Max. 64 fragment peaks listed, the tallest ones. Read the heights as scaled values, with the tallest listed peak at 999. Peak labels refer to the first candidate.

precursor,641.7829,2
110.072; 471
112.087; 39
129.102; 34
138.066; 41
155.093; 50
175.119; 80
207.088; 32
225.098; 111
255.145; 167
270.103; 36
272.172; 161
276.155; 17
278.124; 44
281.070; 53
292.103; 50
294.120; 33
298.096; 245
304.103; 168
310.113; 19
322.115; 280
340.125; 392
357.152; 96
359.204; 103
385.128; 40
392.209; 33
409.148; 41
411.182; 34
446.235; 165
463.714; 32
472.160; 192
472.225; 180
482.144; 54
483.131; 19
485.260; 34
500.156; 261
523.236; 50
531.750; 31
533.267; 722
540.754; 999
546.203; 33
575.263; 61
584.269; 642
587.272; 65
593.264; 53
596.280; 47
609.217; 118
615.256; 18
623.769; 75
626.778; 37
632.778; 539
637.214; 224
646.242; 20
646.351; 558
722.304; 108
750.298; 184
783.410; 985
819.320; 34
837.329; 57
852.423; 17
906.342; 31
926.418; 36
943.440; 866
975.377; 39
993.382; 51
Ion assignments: y1 +R at 175.119, y2 +P at 272.172, y3 +S at 359.204, y4 +S at 446.235, y5 +S at 533.267, y6 +L at 646.351, y7 +H at 783.410, y7(2+) at 392.209, y8 +C(cam) at 943.440, y8(2+) at 472.225, y9(2+) +H at 540.754, y10(2+) +S at 584.269, b3 +DSH at 340.125, b4 +C(cam) at 500.156, b5 +H at 637.214, b6 +L at 750.298, b7 +S at 837.329, y2-NH3 at 255.145, y8-NH3 at 926.418, y8-NH3(2+) at 463.714, y9-H2O(2+) at 531.750, y10-H2O(2+) at 575.263, b3-H2O at 322.115, b4-H2O at 482.144, b7-H2O at 819.320, b9-H2O at 993.382, a4 at 472.160, a5 at 609.217, a6 at 722.304, parent-H2O(2+) at 632.778, internal-SH-H2O at 207.088, internal-SH at 225.098, internal-HC(cam)-CO at 270.103, internal-HC(cam) at 298.096, internal-SHC(cam) at 385.128, internal-C(cam)HL at 411.182, Imm-H at 110.072, Imm-R-NH3 at 112.087
Match: DSHC(cam)HLSSSPR [confident, 99%]
Modifications: carbamidomethylation on C4
Protein match: Laminin subunit alpha-4 (Lama4, P97927)
Residues: 1447-1457
Species: Mus musculus

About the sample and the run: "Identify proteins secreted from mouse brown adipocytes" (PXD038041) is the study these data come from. Sample: Mus musculus. The study looked for proteins secreted by brown adipocytes that could drive browning of white fat. Serum-free conditioned medium from differentiated immortalized mouse brown adipocytes was concentrated and profiled by gel-based LC-MS/MS proteomics to catalogue secreted proteins. Conditions of this sample: strain: immortalized brown preadipocytes; material: conditioned medium of differentiated brown adipocytes; medium: serum-free medium, 24 h; extract: 3-kDa concentrated secreted proteins, in-gel tryptic digest. Enzyme used for proteolysis: trypsin. Acquisition instrument: Q Exactive.